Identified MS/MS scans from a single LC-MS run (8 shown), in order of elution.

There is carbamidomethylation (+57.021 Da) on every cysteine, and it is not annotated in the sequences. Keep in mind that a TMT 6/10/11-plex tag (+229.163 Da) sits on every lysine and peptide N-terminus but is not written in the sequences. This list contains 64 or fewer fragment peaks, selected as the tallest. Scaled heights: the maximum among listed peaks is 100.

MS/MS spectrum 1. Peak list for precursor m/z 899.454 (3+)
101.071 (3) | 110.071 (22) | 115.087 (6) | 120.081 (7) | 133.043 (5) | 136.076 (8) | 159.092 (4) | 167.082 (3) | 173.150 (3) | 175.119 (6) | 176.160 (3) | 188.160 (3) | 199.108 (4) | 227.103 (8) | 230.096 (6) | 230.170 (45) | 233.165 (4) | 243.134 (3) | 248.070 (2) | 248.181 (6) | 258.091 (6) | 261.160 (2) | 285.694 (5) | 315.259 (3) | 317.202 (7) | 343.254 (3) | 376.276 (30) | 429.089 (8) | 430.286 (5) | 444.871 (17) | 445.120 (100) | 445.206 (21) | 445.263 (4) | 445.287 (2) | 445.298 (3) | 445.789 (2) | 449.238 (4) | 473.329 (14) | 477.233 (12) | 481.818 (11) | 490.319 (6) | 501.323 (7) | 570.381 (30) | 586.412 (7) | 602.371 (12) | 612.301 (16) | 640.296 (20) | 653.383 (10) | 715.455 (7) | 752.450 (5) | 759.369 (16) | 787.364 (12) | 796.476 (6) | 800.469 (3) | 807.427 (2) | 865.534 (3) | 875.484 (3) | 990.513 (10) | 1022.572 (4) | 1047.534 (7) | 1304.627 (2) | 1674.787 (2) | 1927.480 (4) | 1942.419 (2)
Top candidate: SLATLCDGPCPCLPEPEPPK (firm, 99%)
PTMs: only the fixed ones
Chemical formula: C111[13C]8H192N26[15N]2O36S3
Intensity explained: 33%
Species: Homo sapiens
Marked peaks: 133.043 (immonium C(cam)) | 230.170 (intact tag) | 285.694 (y(3)^2) | 317.202 (b(1)) | 376.276 (y(1)) | 430.286 (b(2)) | 473.329 (y(2)) | 501.323 (b(3)) | 570.381 (y(3)) | 602.371 (b(4)) | 715.455 (b(5)) | 796.476 (y(5)) | 875.484 (b(6)) | 990.513 (b(7)) | 1022.572 (y(7)) | 1047.534 (b(8)) | 1304.627 (b(10)) | 1674.787 (b(13))

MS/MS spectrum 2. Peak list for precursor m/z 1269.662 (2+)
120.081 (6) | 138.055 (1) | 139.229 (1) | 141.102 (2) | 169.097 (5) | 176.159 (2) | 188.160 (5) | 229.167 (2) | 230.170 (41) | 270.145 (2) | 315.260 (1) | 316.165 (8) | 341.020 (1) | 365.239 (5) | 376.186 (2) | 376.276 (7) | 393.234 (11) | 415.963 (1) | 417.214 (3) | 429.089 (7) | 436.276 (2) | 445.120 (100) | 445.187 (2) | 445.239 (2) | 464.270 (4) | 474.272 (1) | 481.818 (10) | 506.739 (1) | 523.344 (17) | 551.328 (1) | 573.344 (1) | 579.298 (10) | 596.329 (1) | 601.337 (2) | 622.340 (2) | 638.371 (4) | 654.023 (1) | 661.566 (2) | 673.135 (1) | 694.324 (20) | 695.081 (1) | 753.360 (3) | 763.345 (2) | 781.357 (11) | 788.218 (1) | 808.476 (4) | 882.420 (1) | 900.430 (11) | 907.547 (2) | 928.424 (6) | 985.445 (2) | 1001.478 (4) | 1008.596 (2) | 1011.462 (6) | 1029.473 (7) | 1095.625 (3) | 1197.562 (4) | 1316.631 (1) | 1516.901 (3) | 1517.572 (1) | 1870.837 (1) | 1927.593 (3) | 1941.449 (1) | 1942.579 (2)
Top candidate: YADDSFTPAFVSTVGIDFK (firm, 99%)
PTMs: only the fixed ones
Chemical formula: C113[13C]8H178N22[15N]2O35
Intensity explained: 54%
Marked peaks: 120.081 (immonium F) | 230.170 (intact tag) | 270.145 (internal TPA) | 316.165 (internal PAF) | 365.239 (a(1)) | 376.186 (internal IDF) | 376.276 (y(1)) | 393.234 (b(1)) | 417.214 (internal FTPA) | 436.276 (a(2)) | 464.270 (b(2)) | 523.344 (y(2)) | 579.298 (b(3)) | 638.371 (y(3)) | 694.324 (b(4)) | 753.360 (a(5)) | 763.345 (b(5)-18) | 781.357 (b(5)) | 808.476 (y(5)) | 900.430 (a(6)) | 907.547 (y(6)) | 928.424 (b(6)) | 1001.478 (a(7)) | 1008.596 (y(7)) | 1011.462 (b(7)-18) | 1029.473 (b(7)) | 1095.625 (y(8)) | 1197.562 (b(9))

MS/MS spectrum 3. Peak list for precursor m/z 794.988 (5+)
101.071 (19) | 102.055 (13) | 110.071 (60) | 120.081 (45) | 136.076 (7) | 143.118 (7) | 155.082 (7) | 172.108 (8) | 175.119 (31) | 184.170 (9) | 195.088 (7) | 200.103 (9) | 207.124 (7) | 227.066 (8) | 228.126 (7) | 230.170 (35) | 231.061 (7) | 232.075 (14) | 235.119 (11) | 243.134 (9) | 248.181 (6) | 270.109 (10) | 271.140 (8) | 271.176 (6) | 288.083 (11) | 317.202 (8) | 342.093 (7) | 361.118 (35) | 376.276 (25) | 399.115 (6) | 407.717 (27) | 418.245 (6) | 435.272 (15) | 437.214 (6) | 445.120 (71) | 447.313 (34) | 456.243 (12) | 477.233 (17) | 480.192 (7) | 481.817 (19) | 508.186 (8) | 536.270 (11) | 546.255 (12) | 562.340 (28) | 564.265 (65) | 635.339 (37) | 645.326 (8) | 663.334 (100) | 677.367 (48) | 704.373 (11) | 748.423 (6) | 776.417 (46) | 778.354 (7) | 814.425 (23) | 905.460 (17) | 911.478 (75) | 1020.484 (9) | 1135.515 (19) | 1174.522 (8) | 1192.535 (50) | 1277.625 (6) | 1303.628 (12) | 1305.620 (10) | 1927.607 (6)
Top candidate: SCSVIEDDGLQAAFTTAHELGHVFNMPHDDAK (firm, 99%)
PTMs: only the fixed ones
Chemical formula: C166[13C]8H266N44[15N]2O56S2
Intensity explained: 76%
Species: Homo sapiens
Marked peaks: 101.071 (immonium Q) | 102.055 (immonium E) | 110.071 (immonium H) | 120.081 (immonium F) | 172.108 (internal QA-28) | 195.088 (internal GH) | 200.103 (internal QA) | 207.124 (internal PH-28) | 230.170 (intact tag) | 231.061 (internal DD) | 235.119 (internal PH) | 243.134 (internal IE) | 271.140 (internal QAA) | 288.083 (internal DDG) | 317.202 (b(1)) | 376.276 (y(1)) | 407.717 (y(5)^2) | 437.214 (internal HELG) | 447.313 (y(2)) | 456.243 (y(6)^2) | 477.233 (b(2)) | 536.270 (a(3)) | 546.255 (b(3)-18) | 562.340 (y(3)) | 564.265 (b(3)) | 635.339 (a(4)) | 645.326 (b(4)-18) | 663.334 (b(4)) | 677.367 (y(4)) | 748.423 (a(5)) | 776.417 (b(5)) | 814.425 (y(5)) | 905.460 (b(6)) | 911.478 (y(6)) | 1020.484 (b(7)) | 1135.515 (b(8)) | 1174.522 (b(9)-18) | 1192.535 (b(9)) | 1277.625 (a(10)) | 1303.628 (y(9)) | 1305.620 (b(10))

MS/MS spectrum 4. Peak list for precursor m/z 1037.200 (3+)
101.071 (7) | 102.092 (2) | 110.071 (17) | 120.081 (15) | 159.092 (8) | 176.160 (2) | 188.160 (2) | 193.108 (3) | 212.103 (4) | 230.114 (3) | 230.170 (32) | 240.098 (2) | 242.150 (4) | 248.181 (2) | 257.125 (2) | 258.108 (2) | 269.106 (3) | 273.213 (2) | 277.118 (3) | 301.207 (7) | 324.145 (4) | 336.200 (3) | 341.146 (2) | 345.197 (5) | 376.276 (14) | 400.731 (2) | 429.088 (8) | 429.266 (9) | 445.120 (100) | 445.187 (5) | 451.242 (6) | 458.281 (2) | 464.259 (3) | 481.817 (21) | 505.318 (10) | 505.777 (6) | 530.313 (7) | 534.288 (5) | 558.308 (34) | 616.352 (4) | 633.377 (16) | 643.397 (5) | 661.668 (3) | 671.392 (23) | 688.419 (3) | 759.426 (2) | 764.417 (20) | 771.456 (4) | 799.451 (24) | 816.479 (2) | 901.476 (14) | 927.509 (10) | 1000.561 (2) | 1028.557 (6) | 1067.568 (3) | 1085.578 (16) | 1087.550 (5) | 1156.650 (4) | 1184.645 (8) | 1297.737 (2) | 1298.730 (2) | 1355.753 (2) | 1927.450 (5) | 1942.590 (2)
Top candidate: AQELQQTGVLGAFESSFWHMQEK (firm, 99%)
PTMs: only the fixed ones
Chemical formula: C134[13C]8H215N33[15N]2O41S
Intensity explained: 65%
Species: Homo sapiens
Marked peaks: 101.071 (immonium Q) | 110.071 (immonium H) | 120.081 (immonium F) | 159.092 (immonium W) | 212.103 (internal QT-18) | 230.114 (internal QT) | 230.170 (intact tag) | 240.098 (internal QE-18) | 242.150 (internal LQ) | 257.125 (internal QQ) | 258.108 (internal QE) | 269.106 (internal HM) | 273.213 (a(1)) | 277.118 (internal FE) | 301.207 (b(1)) | 324.145 (internal WH) | 376.276 (y(1)) | 429.266 (b(2)) | 451.242 (y(5)^2) | 505.318 (y(2)) | 530.313 (a(3)) | 558.308 (b(3)) | 616.352 (y(3)-17) | 633.377 (y(3)) | 643.397 (a(4)) | 671.392 (b(4)) | 764.417 (y(4)) | 771.456 (a(5)) | 799.451 (b(5)) | 901.476 (y(5)) | 927.509 (b(6)) | 1000.561 (a(7)) | 1028.557 (b(7)) | 1067.568 (b(8)-18) | 1085.578 (b(8)) | 1087.550 (y(6)) | 1156.650 (a(9)) | 1184.645 (b(9)) | 1297.737 (b(10)) | 1298.730 (b(10) isotope)

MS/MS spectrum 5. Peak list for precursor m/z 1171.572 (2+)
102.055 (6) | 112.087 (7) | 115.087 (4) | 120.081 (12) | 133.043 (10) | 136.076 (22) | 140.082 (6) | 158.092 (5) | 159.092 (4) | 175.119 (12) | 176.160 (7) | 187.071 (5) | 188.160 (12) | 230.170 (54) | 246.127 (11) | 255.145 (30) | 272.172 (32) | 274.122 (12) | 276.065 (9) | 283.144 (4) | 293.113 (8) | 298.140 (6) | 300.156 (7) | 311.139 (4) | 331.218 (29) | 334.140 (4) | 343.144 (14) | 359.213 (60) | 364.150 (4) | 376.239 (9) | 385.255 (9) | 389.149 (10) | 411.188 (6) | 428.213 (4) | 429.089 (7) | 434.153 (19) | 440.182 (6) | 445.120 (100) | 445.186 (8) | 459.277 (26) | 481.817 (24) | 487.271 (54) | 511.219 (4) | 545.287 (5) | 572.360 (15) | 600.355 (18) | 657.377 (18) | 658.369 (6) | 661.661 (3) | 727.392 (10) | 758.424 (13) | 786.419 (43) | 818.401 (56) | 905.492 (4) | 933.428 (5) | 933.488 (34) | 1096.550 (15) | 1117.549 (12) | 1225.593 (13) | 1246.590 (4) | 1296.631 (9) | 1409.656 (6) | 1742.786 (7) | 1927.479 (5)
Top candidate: EQLGEFYEALDCLCIPR (firm, 99%)
PTMs: only the fixed ones
Chemical formula: C100[13C]4H161N24[15N]O32S2
Intensity explained: 77%
Species: Homo sapiens
Marked peaks: 102.055 (immonium E) | 112.087 (immonium R-17) | 120.081 (immonium F) | 133.043 (immonium C(cam)) | 136.076 (immonium Y) | 158.092 (y(1)-17) | 175.119 (y(1)) | 187.071 (internal GE) | 230.170 (intact tag) | 246.127 (internal CL-28) | 255.145 (y(2)-17) | 272.172 (y(2)) | 274.122 (internal CL) | 276.065 (internal DC) | 283.144 (internal FY-28) | 293.113 (internal YE) | 300.156 (internal LGE) | 311.139 (internal FY) | 331.218 (a(1)) | 334.140 (internal GEF) | 359.213 (b(1)) | 364.150 (internal YEA) | 385.255 (y(3)) | 389.149 (internal LDC) | 428.213 (internal QLGE) | 434.153 (internal CLC) | 440.182 (internal EFY) | 459.277 (a(2)) | 487.271 (b(2)) | 511.219 (internal FYEA) | 545.287 (y(4)) | 572.360 (a(3)) | 600.355 (b(3)) | 657.377 (b(4)) | 658.369 (y(5)) | 758.424 (a(5)) | 786.419 (b(5)) | 818.401 (y(6)) | 905.492 (a(6)) | 933.428 (y(7)) | 933.488 (b(6)) | 1096.550 (b(7)) | 1117.549 (y(9)) | 1225.593 (b(8)) | 1246.590 (y(10)) | 1296.631 (b(9)) | 1409.656 (y(11)) | 1742.786 (y(14))

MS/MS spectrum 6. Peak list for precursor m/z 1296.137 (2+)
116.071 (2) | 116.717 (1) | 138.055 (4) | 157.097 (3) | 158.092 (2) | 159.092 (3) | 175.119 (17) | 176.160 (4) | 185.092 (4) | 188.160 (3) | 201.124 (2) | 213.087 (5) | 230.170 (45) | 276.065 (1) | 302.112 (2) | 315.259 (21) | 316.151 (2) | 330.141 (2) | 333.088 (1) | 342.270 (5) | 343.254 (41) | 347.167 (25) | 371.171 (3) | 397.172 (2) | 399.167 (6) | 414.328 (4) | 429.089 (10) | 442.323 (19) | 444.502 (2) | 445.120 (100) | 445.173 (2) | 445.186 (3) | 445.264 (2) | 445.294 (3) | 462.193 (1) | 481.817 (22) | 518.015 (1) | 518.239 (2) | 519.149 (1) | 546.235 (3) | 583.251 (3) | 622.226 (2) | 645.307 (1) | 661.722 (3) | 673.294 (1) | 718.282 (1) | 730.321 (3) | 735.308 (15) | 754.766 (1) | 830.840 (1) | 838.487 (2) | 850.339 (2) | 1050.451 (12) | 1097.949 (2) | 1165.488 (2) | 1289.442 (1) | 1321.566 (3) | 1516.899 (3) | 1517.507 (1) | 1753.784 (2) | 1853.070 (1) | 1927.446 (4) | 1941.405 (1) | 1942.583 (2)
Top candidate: IVPSPDWFVGVDSLDLCDGDR (firm, 99%)
PTMs: only the fixed ones
Chemical formula: C112[13C]4H176N27[15N]O37S
Intensity explained: 58%
Species: Homo sapiens
Marked peaks: 157.097 (internal VG) | 158.092 (y(1)-17) | 159.092 (immonium W) | 175.119 (y(1)) | 185.092 (internal PS) | 201.124 (internal SL) | 213.087 (internal PD) | 230.170 (intact tag) | 276.065 (internal CD) | 302.112 (internal DW) | 315.259 (a(1)) | 316.151 (internal DSL) | 330.141 (y(3)-17) | 333.088 (internal CDG) | 343.254 (b(1)) | 347.167 (y(3)) | 397.172 (internal PSPD) | 399.167 (internal PDW) | 414.328 (a(2)) | 442.323 (b(2)) | 445.173 (y(4)-17) | 462.193 (y(4)) | 546.235 (internal PDWF) | 583.251 (internal PSPDW) | 622.226 (y(5)) | 645.307 (internal PDWFV) | 718.282 (y(6)-17) | 730.321 (internal PSPDWF) | 735.308 (y(6)) | 838.487 (b(6)) | 850.339 (y(7)) | 1050.451 (y(9)) | 1165.488 (y(10)) | 1321.566 (y(12)) | 1753.784 (y(15))

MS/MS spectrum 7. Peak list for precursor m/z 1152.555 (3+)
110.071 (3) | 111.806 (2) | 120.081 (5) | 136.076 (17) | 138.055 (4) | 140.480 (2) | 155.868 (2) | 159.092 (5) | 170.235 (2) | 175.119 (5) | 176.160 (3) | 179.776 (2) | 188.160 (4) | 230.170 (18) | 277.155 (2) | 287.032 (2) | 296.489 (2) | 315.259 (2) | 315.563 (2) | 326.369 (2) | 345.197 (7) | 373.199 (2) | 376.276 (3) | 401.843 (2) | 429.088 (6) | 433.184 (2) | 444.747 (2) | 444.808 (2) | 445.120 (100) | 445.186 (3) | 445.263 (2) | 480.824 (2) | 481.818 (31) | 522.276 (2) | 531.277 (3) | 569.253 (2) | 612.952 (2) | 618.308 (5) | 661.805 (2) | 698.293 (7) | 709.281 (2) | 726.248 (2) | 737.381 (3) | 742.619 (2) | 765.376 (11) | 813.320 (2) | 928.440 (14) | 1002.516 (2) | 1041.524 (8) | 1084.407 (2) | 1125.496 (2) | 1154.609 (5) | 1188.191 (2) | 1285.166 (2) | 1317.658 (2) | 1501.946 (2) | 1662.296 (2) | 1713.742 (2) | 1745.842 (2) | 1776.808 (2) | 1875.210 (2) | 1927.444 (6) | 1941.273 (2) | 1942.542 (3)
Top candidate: DWSFYLLYYTEFTPTEKDEYACR (firm, 99%)
PTMs: only the fixed ones
Chemical formula: C156[13C]8H229N31[15N]2O47S
Intensity explained: 34%
Species: Homo sapiens
Marked peaks: 120.081 (immonium F) | 136.076 (immonium Y) | 159.092 (immonium W) | 175.119 (y(1)) | 230.170 (intact tag) | 345.197 (b(1)) | 531.277 (b(2)) | 569.253 (y(4)) | 618.308 (b(3)) | 698.293 (y(5)) | 737.381 (a(4)) | 765.376 (b(4)) | 813.320 (y(6)) | 928.440 (b(5)) | 1041.524 (b(6)) | 1154.609 (b(7)) | 1745.842 (y(12))

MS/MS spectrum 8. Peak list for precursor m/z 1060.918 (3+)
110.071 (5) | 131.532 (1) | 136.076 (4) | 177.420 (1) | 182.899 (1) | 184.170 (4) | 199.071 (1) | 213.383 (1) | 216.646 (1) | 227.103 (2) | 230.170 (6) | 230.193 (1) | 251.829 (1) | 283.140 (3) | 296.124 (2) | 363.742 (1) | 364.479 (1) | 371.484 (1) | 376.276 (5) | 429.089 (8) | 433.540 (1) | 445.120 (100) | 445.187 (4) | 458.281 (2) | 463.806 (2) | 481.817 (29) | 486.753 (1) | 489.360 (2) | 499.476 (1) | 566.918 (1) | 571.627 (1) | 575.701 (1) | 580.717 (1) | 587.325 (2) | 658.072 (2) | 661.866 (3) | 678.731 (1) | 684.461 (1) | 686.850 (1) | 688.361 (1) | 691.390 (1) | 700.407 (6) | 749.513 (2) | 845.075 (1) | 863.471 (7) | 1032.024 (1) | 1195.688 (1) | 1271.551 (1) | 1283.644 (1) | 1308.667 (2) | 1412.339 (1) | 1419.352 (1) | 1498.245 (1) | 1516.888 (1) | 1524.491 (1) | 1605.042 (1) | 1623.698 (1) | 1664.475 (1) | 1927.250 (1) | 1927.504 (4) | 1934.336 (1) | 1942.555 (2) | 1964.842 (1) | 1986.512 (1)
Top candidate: LDELYPQGYPESVIQHLGYLFLK (good, 90%)
PTMs: only the fixed ones
Chemical formula: C146[13C]8H232N30[15N]2O40
Intensity explained: 17%
Species: Homo sapiens
Marked peaks: 110.071 (immonium H) | 136.076 (immonium Y) | 230.170 (intact tag) | 376.276 (y(1)) | 458.281 (b(2)) | 489.360 (y(2)) | 587.325 (b(3)) | 700.407 (b(4)) | 749.513 (y(4)) | 863.471 (b(5)) | 1308.667 (b(9))

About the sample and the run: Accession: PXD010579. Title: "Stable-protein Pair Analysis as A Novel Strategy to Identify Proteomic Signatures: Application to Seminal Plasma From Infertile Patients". The sample is from Homo sapiens. Digest: trypsin. Mass spectrometer: LTQ Orbitrap Velos. Fragmentation method: HCD.